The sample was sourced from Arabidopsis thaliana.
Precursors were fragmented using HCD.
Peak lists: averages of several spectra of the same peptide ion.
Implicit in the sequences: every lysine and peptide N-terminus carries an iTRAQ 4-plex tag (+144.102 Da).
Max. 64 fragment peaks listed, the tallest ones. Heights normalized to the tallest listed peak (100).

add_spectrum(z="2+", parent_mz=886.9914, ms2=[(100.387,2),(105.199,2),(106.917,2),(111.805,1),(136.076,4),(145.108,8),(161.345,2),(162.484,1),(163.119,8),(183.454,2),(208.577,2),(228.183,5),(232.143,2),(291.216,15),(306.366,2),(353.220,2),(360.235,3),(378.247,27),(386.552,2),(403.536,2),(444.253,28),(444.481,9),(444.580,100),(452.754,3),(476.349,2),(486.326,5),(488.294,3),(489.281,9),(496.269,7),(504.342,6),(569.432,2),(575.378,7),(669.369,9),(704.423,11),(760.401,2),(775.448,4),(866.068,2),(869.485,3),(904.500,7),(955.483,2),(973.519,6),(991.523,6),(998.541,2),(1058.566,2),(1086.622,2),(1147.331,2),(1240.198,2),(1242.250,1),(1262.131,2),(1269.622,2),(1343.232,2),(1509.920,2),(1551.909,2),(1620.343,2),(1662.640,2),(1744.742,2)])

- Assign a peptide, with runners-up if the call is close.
  - SKAEAESLYQSK - confident, 99%

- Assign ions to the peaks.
  immonium Y = 136.076 | intact tag = 145.108 | b1 = 232.143 | y1 = 291.216 | y2-H2O = 360.235 | y2 = 378.247 | b6++ = 452.754 | a2 = 476.349 | b2-H2O = 486.326 | y3-H2O = 488.294 | y3-NH3 = 489.281 | b7++ = 496.269 | b2 = 504.342 | b3 = 575.378 | y4 = 669.369 | b4 = 704.423 | b5 = 775.448 | y6 = 869.485 | b6 = 904.500 | b7-H2O = 973.519 | b7 = 991.523 | y7 = 998.541

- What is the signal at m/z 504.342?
  Peak at m/z 504.342, assigned b2: the first 2 residues (SK), charge 1+.